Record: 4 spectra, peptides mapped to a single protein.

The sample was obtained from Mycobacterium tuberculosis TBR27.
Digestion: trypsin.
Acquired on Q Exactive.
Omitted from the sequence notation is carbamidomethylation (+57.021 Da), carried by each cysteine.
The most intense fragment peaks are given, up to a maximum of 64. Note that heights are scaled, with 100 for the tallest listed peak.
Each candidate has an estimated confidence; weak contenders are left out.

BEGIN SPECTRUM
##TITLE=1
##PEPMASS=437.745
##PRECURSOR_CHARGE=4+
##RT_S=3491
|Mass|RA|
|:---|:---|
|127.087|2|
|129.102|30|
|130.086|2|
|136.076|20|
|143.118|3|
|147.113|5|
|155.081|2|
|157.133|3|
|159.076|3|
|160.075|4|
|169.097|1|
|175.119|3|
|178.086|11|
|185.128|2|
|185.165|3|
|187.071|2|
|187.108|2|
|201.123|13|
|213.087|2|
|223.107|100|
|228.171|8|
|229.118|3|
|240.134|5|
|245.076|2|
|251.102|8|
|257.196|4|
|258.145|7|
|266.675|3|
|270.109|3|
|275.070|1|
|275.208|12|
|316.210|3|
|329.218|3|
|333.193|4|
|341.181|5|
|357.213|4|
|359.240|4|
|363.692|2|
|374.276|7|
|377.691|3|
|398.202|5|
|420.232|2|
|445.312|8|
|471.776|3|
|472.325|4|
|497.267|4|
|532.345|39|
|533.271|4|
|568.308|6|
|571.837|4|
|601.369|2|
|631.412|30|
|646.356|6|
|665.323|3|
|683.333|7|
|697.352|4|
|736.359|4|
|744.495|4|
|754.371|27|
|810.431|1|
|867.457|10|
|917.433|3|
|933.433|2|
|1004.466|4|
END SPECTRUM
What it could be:
  SYGPDKVADAIVSAVKK, 0.99
What each peak is:
- y1 +K, 147.113
- y2 +K, 275.208
- y3 +V, 374.276
- y4 +A, 445.312
- y5 +S, 532.345
- y5^2, 266.675
- y6 +V, 631.412
- y6^2, 316.210
- y7 +I, 744.495
- b2 +SY, 251.102
- b9, 933.433
- b10 +A, 1004.466
- y1-18, 129.102
- y1-17, 130.086
- y2-18, 257.196
- a2, 223.107
- internal GP-28, 127.087
- internal GP, 155.081
- internal AI-28, 157.133
- internal SA, 159.076
- internal VS-18, 169.097
- internal AI, 185.128
- internal AD, 187.071
- internal VS, 187.108
- internal PD, 213.087
- internal KV, 228.171
- internal VSA-18, 240.134
- internal VSA, 258.145
- internal GPD, 270.109
- internal PDK, 341.181
- internal VSAV, 357.213
- internal GPDK, 398.202
- imm(Y), 136.076

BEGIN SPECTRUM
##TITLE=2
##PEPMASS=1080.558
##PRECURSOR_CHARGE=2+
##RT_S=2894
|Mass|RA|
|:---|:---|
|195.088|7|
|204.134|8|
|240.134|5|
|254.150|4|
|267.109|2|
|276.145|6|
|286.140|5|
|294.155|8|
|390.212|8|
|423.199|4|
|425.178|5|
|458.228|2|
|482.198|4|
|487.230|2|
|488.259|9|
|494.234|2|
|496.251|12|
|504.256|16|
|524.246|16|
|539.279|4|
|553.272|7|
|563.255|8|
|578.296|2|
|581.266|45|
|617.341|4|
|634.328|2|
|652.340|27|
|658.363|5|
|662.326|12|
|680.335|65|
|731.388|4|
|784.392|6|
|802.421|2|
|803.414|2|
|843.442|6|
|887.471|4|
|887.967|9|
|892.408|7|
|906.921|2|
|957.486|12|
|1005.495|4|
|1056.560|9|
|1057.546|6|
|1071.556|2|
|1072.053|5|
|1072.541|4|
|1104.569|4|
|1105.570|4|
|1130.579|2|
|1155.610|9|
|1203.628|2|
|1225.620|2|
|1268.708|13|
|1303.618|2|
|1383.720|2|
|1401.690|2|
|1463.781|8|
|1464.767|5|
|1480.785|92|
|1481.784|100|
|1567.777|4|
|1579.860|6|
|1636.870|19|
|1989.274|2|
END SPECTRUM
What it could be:
  VSAEHGVPDIVVNNAGIGQAGR, 0.99
What each peak is:
- y5, 488.259
- y7 +GI, 658.363
- y9 +NA, 843.442
- y10 +N, 957.486
- y11 +V, 1056.560
- y12 +V, 1155.610
- y13 +I, 1268.708
- y14 +D, 1383.720
- y15 +P, 1480.785
- y16 +V, 1579.860
- y17 +G, 1636.870
- y18^2 +H, 887.471
- b5, 524.246
- b6 +G, 581.266
- b7 +V, 680.335
- b9 +PD, 892.408
- b10 +I, 1005.495
- b11 +V, 1104.569
- b12 +V, 1203.628
- b3-18, 240.134
- b6-18, 563.255
- b7-18, 662.326
- a5, 496.251
- a6, 553.272
- a7, 652.340
- precursor-18^2, 1071.556
- precursor-17^2, 1072.053
- internal HG, 195.088
- internal GVP, 254.150
- internal EH, 267.109
- internal HGV, 294.155
- internal EHGV, 423.199
- internal SAEH, 425.178
- y18^2 M+1, 887.967
- y11 M+1, 1057.546
- precursor-17^2 M+1, 1072.541
- b11 M+1, 1105.570
- y15 M+1, 1481.784

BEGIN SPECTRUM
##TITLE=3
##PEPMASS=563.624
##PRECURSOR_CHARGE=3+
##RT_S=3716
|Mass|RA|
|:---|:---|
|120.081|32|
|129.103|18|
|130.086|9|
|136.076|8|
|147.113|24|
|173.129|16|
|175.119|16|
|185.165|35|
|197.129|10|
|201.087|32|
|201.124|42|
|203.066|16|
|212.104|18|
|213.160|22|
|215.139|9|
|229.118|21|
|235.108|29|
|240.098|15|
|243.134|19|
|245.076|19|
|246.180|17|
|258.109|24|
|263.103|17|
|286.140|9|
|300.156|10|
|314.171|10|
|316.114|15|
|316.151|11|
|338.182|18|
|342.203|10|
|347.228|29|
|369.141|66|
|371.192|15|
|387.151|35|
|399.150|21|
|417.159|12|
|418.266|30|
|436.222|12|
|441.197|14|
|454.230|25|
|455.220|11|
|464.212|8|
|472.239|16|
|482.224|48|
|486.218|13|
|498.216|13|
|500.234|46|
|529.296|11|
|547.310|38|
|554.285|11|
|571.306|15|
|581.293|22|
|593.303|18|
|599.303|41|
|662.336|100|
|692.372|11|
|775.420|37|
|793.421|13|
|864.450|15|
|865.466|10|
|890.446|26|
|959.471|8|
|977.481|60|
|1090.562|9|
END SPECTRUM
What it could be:
  EGAEIVISDIDEATVK, 0.99
What each peak is:
- y1 +K, 147.113
- y2 +V, 246.180
- y3 +T, 347.228
- y4 +A, 418.266
- y5 +E, 547.310
- y6 +D, 662.336
- y7 +I, 775.420
- y8 +D, 890.446
- y9 +S, 977.481
- y10 +I, 1090.562
- b3 +EGA, 258.109
- b4 +E, 387.151
- b5 +I, 500.234
- b6 +V, 599.303
- y1-18, 129.103
- y1-17, 130.086
- y4-17^2, 201.124
- y5-18, 529.296
- y9-18, 959.471
- b3-18, 240.098
- b4-18, 369.141
- b5-18, 482.224
- b6-18, 581.293
- a5, 472.239
- a6, 571.306
- internal IV-28, 185.165
- internal AE, 201.087
- internal SD, 203.066
- internal IV, 213.160
- internal EI-28, 215.139
- internal DI, 229.118
- internal EI, 243.134
- internal DE, 245.076
- internal AEI, 314.171
- internal DEA, 316.114
- internal ISD, 316.151
- internal EIV, 342.203
- internal GAEI, 371.192
- internal DEAT, 417.159

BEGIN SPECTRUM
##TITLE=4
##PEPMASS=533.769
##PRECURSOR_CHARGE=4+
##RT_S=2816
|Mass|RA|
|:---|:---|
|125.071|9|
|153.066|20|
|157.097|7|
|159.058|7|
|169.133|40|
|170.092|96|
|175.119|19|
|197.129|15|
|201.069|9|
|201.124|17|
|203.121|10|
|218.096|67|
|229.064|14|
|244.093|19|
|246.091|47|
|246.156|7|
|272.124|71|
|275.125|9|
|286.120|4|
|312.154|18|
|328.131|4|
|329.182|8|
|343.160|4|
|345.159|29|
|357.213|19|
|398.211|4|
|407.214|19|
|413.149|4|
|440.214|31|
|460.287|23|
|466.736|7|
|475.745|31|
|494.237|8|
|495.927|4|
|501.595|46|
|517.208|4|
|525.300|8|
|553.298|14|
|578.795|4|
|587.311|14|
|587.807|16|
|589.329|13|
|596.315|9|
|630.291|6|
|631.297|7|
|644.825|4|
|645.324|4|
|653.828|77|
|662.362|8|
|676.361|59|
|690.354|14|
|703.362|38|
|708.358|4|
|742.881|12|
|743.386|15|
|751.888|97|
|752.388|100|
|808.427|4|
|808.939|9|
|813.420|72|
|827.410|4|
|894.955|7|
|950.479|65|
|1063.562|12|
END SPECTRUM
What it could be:
  NMVGDIPVDQIHHSETLAR, 0.99
What each peak is:
- y1 +R, 175.119
- y2 +A, 246.156
- y4 +TL, 460.287
- y5 +E, 589.329
- y6 +S, 676.361
- y7 +H, 813.420
- y7^2, 407.214
- y8 +H, 950.479
- y8^2, 475.745
- y9 +I, 1063.562
- y10^2 +Q, 596.315
- y11^2 +D, 653.828
- y12^2 +V, 703.362
- y13^2 +P, 751.888
- y13^3, 501.595
- y14^2 +I, 808.427
- b2 +NM, 246.091
- b3 +V, 345.159
- b5 +GD, 517.208
- b6 +I, 630.291
- y7-18^2, 398.211
- y8-18^2, 466.736
- y10-18^2, 587.311
- y10-17^2, 587.807
- y11-18^2, 644.825
- y13-18^2, 742.881
- b2-17, 229.064
- b3-17, 328.131
- a2, 218.096
- internal VG, 157.097
- internal PV-28, 169.133
- internal PV, 197.129
- internal DQ, 244.093
- internal VGD, 272.124
- internal HH, 275.125
- internal PVD, 312.154
- internal VDQ, 343.160
- internal PVDQ, 440.214
- internal DQIH, 494.237
- internal PVDQI, 553.298
- internal PVDQIH, 690.354
- y11-18^2 M+1, 645.324
- y13-18^2 M+1, 743.386
- y13^2 M+1, 752.388

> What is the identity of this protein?
Probable oxidoreductase EphD (ephD, P9WGS3).

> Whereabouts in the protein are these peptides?
NMVGDIPVDQIHHSETLAR (194-212), EGAEIVISDIDEATVK (347-362), VSAEHGVPDIVVNNAGIGQAGR (395-416), SYGPDKVADAIVSAVKK (542-558).

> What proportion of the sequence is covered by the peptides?
74 of 592 amino acid residues (12%).